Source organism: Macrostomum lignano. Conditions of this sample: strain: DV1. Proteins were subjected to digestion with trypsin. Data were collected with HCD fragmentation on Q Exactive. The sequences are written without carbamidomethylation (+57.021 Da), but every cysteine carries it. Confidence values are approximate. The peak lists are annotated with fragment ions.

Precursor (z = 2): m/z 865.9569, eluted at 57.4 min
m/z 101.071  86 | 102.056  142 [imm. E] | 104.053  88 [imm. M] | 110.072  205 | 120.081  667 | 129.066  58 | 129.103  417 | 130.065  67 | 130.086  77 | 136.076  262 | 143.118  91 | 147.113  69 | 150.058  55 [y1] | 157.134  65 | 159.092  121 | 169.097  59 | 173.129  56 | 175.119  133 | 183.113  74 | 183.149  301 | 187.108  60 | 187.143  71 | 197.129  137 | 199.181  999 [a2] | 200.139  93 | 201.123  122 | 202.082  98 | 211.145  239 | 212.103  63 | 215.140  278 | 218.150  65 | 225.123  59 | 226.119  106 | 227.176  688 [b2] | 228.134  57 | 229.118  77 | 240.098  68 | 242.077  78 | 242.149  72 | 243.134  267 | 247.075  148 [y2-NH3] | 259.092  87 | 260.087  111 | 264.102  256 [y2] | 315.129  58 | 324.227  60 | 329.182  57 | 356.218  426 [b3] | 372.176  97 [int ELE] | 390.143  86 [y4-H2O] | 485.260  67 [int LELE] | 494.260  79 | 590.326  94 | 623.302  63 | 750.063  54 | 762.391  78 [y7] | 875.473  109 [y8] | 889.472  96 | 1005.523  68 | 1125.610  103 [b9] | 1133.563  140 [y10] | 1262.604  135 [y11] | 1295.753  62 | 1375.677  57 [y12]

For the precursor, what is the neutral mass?
In daltons, 1729.899, from (m/z − 1.00728) × 2.

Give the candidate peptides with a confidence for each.
  ILELEEELRVVGSNM (prob. 99%)

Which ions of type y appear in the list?
y1, y2, y7, y8, y10, y11 and y12.

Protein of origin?
WD_REPEATS_REGION domain-containing protein (A0A1I8I8G6), residues 1329 to 1343; it is shared, with other genes numbering 10.